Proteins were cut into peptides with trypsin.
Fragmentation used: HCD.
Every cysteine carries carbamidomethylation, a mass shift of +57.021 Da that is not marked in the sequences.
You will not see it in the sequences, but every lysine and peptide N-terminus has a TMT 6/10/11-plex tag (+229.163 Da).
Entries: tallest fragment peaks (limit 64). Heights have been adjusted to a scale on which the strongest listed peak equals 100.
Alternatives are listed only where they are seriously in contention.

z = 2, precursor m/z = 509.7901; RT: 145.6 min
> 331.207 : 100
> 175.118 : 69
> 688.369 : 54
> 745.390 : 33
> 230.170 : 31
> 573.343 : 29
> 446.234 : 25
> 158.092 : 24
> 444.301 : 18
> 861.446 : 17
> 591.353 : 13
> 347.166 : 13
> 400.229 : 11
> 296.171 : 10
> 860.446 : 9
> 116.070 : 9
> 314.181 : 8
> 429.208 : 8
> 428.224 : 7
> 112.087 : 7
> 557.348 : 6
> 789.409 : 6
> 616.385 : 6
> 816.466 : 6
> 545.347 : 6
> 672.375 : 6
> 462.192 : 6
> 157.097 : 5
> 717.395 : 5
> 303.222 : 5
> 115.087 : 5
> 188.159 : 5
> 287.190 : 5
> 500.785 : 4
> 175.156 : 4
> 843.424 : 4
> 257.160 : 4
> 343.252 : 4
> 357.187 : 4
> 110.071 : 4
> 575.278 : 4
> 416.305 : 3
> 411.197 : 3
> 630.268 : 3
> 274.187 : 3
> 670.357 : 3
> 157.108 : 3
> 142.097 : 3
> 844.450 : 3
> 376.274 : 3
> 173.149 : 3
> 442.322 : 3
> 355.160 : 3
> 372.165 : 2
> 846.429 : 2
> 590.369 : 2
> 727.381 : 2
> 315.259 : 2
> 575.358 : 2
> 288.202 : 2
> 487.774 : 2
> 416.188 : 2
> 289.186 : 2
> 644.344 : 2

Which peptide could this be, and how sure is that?
TLEN[Deamidated]GVR
Match probability: 95%

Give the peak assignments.
y1: 175.118
y2: 274.187
y3: 331.207
y4: 446.234
y5: 575.278
b2: 444.301
b3: 573.343
b4: 688.369
b5: 745.390
y1-18: 157.108
y1-17: 158.092
y2-17: 257.160
y3-17: 314.181
y4-18: 428.224
y4-17: 429.208
b4-18: 670.357
b5-18: 727.381
a1: 303.222
a2: 416.305
a3: 545.347
a5: 717.395
parent-18^2: 500.785
GV internal: 157.097
imm. R-17: 112.087
cleaved tag: 230.170

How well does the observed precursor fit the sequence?
Calculated m/z 509.7902 implies an error of -0.1 ppm.

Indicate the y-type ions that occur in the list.
y1, y2, y3, y4 and y5.

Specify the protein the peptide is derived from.
Uncharacterized protein (CHLRE_09g392282v5, A0A2K3DE97), residues 3153 to 3159.

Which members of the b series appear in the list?
b2, b3, b4 and b5.